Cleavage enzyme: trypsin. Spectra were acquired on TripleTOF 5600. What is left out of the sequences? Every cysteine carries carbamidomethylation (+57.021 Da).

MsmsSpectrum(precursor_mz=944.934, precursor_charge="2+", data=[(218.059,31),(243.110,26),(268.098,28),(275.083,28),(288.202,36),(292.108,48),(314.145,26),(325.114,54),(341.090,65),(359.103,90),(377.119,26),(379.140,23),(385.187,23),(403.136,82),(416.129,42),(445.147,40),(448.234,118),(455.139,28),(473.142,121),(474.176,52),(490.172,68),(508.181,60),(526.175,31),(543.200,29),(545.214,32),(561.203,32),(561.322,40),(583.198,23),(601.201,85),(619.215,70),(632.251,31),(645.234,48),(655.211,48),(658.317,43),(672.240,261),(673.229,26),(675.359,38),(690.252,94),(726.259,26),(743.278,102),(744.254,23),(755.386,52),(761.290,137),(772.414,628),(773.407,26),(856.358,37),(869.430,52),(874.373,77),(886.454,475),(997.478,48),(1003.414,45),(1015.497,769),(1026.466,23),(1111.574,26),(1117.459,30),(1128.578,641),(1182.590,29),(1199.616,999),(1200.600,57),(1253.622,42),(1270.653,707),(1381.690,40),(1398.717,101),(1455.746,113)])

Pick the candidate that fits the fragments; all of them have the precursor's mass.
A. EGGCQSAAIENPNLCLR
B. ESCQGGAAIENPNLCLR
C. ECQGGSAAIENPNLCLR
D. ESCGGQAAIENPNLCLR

Option D: ESCGGQAAIENPNLCLR. Per candidate, the matched b and y ions number 16 for A, 17 for B, 16 for C and 19 for D.

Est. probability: 0.99
Assignments:
int(CG) 218.06
int(GGQ) 243.11
int(CGG) 275.08
y2 288.20
int(GGQA) 314.15
b3-H2O 359.10
b3 377.12
b4-H2O 416.13
y3 448.23
b5-H2O 473.14
y4 561.32
b6-H2O 601.20
b6 619.22
b7-H2O 672.24
b7-NH3 673.23
y5 675.36
b7 690.25
b8-H2O 743.28
b8-NH3 744.25
y6-NH3 755.39
b8 761.29
y6 772.41
b9-H2O 856.36
y7-NH3 869.43
b9 874.37
y7 886.45
y8-H2O 997.48
b10 1003.41
y8 1015.50
y9-NH3 1111.57
b11 1117.46
y9 1128.58
y10-NH3 1182.59
y10 1199.62
y11-NH3 1253.62
y11 1270.65
y12-NH3 1381.69
y12 1398.72
y13 1455.75